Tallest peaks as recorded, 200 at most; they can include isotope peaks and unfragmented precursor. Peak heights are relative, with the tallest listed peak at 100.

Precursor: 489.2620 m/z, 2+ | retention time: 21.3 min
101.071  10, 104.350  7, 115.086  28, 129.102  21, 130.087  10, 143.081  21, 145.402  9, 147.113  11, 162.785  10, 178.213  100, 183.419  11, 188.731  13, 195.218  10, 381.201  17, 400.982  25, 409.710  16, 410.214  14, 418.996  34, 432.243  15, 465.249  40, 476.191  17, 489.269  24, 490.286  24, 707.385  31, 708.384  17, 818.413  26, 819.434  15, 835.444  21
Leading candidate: AAQK(gg)GFNK [secure, 99%]
Modified residues: a diglycine remnant of ubiquitin on K4 | Molecular formula: C42H68N14O13 | Theoretical neutral mass: 976.5090 Da | Matched intensity: 45% | Bond coverage: 4 of 7 | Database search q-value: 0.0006 | Observed mass: 976.509 Da
Explained peaks:
| m/z | ion |
|---|---|
| 101.071 | immonium Q |
| 115.086 | a2 |
| 129.102 | y1-H2O |
| 130.087 | y1-NH3 |
| 143.081 | b2 |
| 147.113 | y1 |
| 409.710 | y6-NH3++ |
| 410.214 | y6-NH3++ isotope |
| 465.249 | y4 |
| 707.385 | y5 |
| 708.384 | y5 isotope |
| 818.413 | y6-NH3 |
| 835.444 | y6 |

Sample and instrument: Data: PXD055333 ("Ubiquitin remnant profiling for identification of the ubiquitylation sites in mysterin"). Species sampled: Homo sapiens. Experimental condition: strain: HEK293T; material: cells; genotype: mysterin wild type overexpression; extract: K-ε-GG ubiquitin remnant peptide enrichment. Proteolytic enzyme: trypsin. Setup: Orbitrap Fusion Lumos, HCD.